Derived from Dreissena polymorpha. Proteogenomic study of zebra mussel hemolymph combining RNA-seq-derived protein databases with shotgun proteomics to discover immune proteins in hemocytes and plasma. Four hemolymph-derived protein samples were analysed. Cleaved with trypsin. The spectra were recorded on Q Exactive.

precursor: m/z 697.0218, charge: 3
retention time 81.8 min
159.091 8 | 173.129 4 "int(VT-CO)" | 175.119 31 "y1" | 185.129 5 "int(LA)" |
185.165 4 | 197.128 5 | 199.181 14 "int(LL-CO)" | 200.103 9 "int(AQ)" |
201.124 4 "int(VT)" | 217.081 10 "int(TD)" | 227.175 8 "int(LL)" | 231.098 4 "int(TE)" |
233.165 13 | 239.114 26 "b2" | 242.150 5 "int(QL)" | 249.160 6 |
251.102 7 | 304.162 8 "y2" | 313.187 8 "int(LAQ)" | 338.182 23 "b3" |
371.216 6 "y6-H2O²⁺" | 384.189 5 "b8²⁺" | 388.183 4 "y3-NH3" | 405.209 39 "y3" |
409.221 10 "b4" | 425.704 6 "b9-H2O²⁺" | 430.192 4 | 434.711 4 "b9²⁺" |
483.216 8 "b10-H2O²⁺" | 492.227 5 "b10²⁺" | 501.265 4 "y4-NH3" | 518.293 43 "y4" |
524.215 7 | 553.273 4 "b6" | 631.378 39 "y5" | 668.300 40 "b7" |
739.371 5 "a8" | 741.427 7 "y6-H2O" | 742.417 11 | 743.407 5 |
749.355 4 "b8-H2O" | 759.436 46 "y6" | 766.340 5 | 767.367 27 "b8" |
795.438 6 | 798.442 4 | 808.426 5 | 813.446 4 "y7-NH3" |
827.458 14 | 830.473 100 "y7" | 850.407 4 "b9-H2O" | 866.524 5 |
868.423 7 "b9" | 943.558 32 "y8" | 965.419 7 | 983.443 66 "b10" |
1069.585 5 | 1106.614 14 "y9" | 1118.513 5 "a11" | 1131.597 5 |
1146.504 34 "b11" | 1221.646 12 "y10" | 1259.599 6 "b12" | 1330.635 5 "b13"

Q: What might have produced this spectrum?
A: THVAGSDVTDYLAQLLTER (high)

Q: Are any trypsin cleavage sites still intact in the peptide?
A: None present.

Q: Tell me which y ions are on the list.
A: y1, y2, y3, y4, y5, y6, y7, y8, y9 and y10.

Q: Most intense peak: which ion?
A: m/z 830.473, ion y7, the last 7 residues (AQLLTER), charge 1+.

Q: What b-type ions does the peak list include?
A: b2, b3, b4, b6, b7, b8, b9, b10, b11, b12 and b13.